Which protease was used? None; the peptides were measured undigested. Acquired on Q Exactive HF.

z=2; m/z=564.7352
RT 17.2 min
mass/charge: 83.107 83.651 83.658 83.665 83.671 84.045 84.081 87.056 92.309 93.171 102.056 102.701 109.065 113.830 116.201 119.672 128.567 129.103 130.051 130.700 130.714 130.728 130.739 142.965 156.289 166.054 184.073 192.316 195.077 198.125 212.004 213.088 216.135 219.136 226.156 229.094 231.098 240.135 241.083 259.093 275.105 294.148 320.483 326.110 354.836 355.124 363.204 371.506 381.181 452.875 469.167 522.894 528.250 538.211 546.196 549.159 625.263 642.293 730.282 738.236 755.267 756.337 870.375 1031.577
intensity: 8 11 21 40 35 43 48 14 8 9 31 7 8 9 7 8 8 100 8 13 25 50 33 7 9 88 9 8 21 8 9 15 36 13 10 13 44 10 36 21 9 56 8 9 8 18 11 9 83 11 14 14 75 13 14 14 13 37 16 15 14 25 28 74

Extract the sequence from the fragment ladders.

Neutral precursor mass: 1127.456 Da, from m/z 564.7352 at charge 2+.

y series from the C-terminal end, starting value H2O + H+ (19.018):
y1 166.054: +147.036 = M(+15.99)
y2 294.148: +128.094 = K
y3 381.181: +87.033 = S
y4 528.250: +147.069 = F
y5 642.293: +114.043 = N
y6 756.337: +114.044 = N
y7 870.375: +114.038 = N
From the last y ion up to MH+: 258.09 = a gap consistent with E + E

So far the sequence reads <258.09>NNNFSKM(+15.99), with masses in place of the unread parts.

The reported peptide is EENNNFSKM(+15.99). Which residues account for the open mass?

258.09: EE, 258.085 by calculation
The whole peptide comes to 1127.455 Da, against 1127.456 measured.

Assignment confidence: very high
Fragment assignments: 84.045 is immonium E-H2O, 84.081 is immonium K-NH3, 87.056 is immonium N, 102.056 is a1+, 166.054 is y1+, 231.098 is a2+, 241.083 is b2-H2O+, 259.093 is b2+, 294.148 is y2+, 355.124 is b3-H2O+, 363.204 is int(FSK), 381.181 is y3+, 469.167 is b4-H2O+, 528.250 is y4+, 625.263 is y5-NH3+, 642.293 is y5+, 730.282 is b6-H2O+, 756.337 is y6+, 870.375 is y7+